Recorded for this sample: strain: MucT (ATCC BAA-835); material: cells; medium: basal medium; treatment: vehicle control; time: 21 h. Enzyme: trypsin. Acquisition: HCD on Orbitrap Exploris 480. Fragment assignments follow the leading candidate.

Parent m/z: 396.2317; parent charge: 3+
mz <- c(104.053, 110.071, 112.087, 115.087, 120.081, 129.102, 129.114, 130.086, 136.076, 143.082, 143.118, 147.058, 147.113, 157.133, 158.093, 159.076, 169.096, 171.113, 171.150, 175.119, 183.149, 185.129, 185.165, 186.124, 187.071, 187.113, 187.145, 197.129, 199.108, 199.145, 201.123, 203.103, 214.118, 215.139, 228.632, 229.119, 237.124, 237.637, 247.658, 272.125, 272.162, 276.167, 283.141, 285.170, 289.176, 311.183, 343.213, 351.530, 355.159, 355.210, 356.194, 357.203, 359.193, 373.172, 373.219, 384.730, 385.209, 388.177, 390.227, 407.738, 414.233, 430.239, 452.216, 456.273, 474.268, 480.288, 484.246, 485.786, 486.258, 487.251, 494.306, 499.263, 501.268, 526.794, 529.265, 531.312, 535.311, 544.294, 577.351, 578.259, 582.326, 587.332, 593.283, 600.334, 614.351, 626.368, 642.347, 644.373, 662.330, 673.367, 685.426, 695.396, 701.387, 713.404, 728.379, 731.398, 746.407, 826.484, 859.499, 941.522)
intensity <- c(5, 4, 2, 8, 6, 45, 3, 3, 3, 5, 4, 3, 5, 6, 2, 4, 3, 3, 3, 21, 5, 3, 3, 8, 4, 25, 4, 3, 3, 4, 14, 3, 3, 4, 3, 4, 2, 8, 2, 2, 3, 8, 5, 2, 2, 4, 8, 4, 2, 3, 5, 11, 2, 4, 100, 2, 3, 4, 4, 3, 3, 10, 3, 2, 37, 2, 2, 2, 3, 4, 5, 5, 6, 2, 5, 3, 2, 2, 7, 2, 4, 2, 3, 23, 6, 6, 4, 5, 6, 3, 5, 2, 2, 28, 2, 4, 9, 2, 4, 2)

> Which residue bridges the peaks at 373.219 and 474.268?
Observed 101.049, residue mass 101.048, matched to threonine (T).

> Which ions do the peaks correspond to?
373.219: y3, 474.268: y4, 187.113: y3^2, 600.334: b6, 175.119: y1, 201.123: internal IS, 357.203: y7-18^2, 237.637: y4^2, 276.167: y2, 356.194: y3-17, 644.373: y6, 229.119: internal DI, 582.326: b6-18, 390.227: prec-18^3, 731.398: y7, 373.172: internal DISG, 143.118: internal GL-28, 187.145: internal LT-28, 215.139: internal LT, 355.210: y3-18, 407.738: b8^2, 272.162: b5^2, 197.129: internal LT-18, 129.114: imm(R), 228.632: y4-18^2, 414.233: y8-17^2, 199.108: internal TP, 171.113: internal GL, 359.193: internal SGLT, 826.484: y8-18, 158.093: y1-17, 112.087: imm(R-17)

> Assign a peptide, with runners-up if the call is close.
VKDISGLTPTR
Confidence: 0.98
Also possible: -

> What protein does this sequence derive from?
Polyphosphate kinase (ppk, B2UQN5), residues 65 to 75.